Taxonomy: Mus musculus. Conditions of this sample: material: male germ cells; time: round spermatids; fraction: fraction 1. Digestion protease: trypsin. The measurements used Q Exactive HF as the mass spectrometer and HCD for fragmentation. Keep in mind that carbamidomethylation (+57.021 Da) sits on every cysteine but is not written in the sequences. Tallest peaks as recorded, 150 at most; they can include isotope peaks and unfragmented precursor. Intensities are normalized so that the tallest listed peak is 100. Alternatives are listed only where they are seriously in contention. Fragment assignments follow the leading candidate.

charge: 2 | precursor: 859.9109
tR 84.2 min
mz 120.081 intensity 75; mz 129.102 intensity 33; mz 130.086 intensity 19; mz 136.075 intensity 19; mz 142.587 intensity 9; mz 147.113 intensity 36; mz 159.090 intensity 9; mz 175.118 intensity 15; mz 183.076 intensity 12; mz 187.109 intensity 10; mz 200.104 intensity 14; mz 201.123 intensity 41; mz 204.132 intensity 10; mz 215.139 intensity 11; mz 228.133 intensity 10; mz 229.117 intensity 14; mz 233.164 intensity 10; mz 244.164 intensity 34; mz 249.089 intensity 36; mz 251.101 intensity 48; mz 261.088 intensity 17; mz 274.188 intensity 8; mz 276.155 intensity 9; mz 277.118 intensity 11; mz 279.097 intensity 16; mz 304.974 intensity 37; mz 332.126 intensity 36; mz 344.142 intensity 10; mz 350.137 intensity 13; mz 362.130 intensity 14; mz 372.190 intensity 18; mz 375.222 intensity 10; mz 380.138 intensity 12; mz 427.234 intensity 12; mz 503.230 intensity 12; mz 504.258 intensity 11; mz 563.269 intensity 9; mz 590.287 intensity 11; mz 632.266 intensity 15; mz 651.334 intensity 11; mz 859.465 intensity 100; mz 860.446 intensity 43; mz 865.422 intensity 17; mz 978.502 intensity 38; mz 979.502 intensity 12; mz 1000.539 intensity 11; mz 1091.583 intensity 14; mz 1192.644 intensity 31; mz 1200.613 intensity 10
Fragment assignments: 147.113 y1 +K, 276.155 y2 +E, 375.222 y3 +V, 504.258 y4 +E, 651.334 y5 +F, 865.422 y7 +DV, 978.502 y8 +L, 1091.583 y9 +L, 1192.644 y10 +T, 279.097 b2 +DY, 380.138 b3 +T, 129.102 y1-H2O, 130.086 y1-NH3, 261.088 b2-H2O, 362.130 b3-H2O, 251.101 a2, 201.123 internal LD-CO, 215.139 internal TL, 229.117 internal LD, 249.089 internal TM(ox), 277.118 internal FE, 332.126 internal TM(ox)T-H2O, 350.137 internal TM(ox)T, 120.081 Imm-F, 136.075 Imm-Y, 979.502 y8+i
Leading candidate: DYTM(ox)TLLDVFEVEK - 0.99
Molecular formula: C77H119N15O27S | Error: -2.8 ppm | Share of listed intensity explained: 58% | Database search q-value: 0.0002 | Protein match: Poly [ADP-ribose] polymerase 2 (Parp2, O88554)